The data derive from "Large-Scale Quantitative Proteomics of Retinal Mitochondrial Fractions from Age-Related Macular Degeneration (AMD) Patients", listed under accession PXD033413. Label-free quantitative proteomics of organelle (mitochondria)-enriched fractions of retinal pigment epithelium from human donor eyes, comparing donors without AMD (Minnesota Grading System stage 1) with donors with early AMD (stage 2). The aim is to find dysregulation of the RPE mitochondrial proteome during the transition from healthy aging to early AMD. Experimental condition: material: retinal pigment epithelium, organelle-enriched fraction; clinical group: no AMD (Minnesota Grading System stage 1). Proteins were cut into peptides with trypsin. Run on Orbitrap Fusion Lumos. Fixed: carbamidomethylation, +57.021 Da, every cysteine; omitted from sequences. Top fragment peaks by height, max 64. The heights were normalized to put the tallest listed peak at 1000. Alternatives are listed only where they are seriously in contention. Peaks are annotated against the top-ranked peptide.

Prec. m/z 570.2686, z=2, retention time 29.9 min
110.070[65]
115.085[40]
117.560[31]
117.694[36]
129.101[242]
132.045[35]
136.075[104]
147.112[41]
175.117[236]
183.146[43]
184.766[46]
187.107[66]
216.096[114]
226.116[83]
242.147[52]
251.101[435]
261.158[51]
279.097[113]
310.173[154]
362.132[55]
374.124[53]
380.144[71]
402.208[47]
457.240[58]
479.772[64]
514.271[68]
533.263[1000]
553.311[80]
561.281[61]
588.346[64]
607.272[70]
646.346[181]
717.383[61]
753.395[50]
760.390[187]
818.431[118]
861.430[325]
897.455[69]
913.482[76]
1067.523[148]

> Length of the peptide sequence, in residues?
Peptide length = 10 residues.

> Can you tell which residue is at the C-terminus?
Residue: arginine (R).

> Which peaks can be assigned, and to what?
  136.075 Imm-Y
  175.117 y1
  216.096 int TN
  251.101 a2
  279.097 b2
  362.132 b3-H2O
  380.144 b3
  533.263 y5
  607.272 b5
  646.346 y6
  760.390 y7
  861.430 y8

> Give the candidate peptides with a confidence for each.
DYTNLPSSSR
Confidence in the match: very high, 99%
Alternative assignments: none

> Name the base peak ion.
m/z 533.263 corresponds to y5, i.e. the last 5 residues (PSSSR), charge 1+.